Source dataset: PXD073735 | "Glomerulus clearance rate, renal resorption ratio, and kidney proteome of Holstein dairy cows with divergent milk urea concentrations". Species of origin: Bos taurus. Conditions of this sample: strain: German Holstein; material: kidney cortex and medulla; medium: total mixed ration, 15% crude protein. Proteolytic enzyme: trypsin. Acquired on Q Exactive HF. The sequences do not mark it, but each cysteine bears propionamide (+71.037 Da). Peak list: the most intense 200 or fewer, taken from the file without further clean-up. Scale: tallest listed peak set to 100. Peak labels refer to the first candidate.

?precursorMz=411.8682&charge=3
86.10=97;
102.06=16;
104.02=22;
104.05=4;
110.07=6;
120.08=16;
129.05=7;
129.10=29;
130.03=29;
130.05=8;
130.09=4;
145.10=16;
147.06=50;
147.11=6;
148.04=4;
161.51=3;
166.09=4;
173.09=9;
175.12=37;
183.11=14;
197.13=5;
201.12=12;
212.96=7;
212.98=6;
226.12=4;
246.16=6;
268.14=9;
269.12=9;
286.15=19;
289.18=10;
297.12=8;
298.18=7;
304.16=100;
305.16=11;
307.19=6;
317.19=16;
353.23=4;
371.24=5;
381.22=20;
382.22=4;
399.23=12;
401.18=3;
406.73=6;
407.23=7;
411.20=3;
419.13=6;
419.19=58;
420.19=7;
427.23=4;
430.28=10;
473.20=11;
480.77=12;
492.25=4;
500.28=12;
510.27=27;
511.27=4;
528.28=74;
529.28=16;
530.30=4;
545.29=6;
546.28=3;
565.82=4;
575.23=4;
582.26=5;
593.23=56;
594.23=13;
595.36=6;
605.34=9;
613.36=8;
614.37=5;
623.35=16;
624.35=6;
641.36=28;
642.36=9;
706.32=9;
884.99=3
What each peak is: 175.12 y1 | 304.16 y2 | 419.19 y3 | 593.23 y4 | 297.12 y4++ | 706.32 y5 | 286.15 b2 | 399.23 b3 | 528.28 b4 | 641.36 b5 | 401.18 y3-H2O | 575.23 y4-H2O | 268.14 b2-H2O | 269.12 b2-NH3 | 381.22 b3-H2O | 510.27 b4-H2O | 623.35 b5-H2O | 102.06 a1 | 371.24 a3 | 500.28 a4 | 613.36 a5 | 86.10 imm(L/I) | 305.16 y2 isotope | 420.19 y3 isotope | 511.27 b4-H2O isotope | 529.28 b4 isotope | 594.23 y4 isotope | 614.37 a5 isotope | 642.36 b5 isotope
Best match: ERLELCDER
Probability: 99%
Alternative assignments: n/a
PTMs: only the fixed ones
Chemical formula: C49H84N16O19S
Theoretical neutral mass: 1232.5819 Da
Intensity explained: 62%
Cleavages seen: 7 of 8
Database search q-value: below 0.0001
Precursor neutral mass: 1232.583 Da